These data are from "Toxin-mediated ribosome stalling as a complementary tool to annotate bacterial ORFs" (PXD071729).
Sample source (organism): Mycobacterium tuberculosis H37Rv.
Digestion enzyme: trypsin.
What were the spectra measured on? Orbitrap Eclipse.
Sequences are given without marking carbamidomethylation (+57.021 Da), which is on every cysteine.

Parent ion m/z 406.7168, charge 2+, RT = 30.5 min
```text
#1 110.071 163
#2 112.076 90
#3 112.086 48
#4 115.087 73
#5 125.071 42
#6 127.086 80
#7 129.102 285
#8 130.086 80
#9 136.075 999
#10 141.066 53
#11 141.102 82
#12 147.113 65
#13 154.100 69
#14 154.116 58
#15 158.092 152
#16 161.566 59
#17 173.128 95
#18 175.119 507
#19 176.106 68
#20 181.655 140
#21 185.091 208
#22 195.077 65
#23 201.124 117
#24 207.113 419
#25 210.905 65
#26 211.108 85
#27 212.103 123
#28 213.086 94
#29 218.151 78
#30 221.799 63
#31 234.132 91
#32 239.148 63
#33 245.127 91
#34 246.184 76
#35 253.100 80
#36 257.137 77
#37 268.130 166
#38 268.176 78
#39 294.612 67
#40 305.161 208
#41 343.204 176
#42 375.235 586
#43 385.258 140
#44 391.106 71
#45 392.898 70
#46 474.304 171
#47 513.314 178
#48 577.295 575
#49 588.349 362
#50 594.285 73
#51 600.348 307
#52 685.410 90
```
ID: DPSGAPLR
How sure: 95%
Competing matches: -
PTMs: none
Elemental formula: C34H57N11O12
Backbone bonds with an ion: 4 of 7
Species: Mycobacterium tuberculosis
Precursor neutral mass: 811.419 Da
Order not shown by the fragments: D1-P2, G4-A5, P6-L7
Marked peaks: y1 at 175.119, y3 at 385.258, y5 at 513.314, y6 at 600.348, b2 at 213.086, y1-NH3 at 158.092, b2-H2O at 195.077, a2 at 185.091, R-NH3 immonium at 112.086